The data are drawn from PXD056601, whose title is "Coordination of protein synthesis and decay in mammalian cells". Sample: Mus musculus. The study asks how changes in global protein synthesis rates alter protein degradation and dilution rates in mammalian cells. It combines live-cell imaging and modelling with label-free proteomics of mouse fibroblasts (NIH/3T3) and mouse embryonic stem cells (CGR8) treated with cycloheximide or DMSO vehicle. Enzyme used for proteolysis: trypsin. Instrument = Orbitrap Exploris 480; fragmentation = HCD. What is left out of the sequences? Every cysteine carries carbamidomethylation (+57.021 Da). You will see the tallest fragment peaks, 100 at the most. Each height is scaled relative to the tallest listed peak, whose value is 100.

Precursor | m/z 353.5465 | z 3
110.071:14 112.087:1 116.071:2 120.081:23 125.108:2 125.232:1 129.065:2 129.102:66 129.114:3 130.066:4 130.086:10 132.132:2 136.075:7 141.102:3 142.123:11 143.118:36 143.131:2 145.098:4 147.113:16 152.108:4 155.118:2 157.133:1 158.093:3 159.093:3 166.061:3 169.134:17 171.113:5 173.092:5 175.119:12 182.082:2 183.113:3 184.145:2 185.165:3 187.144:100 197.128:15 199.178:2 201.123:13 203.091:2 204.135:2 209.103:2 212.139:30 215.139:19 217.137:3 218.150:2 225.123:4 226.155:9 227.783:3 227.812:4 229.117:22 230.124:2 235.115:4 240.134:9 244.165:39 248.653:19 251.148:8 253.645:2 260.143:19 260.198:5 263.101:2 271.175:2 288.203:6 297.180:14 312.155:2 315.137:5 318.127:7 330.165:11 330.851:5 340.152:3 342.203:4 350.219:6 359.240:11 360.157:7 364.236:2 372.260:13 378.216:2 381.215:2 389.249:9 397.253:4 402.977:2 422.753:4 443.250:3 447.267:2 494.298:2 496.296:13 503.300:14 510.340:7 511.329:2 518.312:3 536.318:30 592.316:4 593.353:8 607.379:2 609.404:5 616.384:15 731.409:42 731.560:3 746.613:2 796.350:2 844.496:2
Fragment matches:
147.113	y1
244.165	y2
372.260	y3
503.300	y4
616.384	y5
731.409	y6
844.496	y7
422.753	y7++
215.139	b2
443.250	b4
129.102	y1-H2O
130.086	y1-NH3
226.155	y2-H2O
197.128	b2-H2O
187.144	a2
312.155	internal-TLD-H2O
330.165	internal-TLD
342.203	internal-LDL
360.157	internal-DLM
Proposed peptide: LTLDLMKPK
Certainty: 99%
Modified residues: none; Molecular formula: C48H87N11O13S; Error: -2.7 ppm; Share of listed intensity explained: 44%; Cleavages seen: 7 of 8; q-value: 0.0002; Source protein: Ankyrin repeat domain-containing protein 13A (Ankrd13a, Q80UP5); Organism: Mus musculus; Order not fixed by the main ion series: L1-T2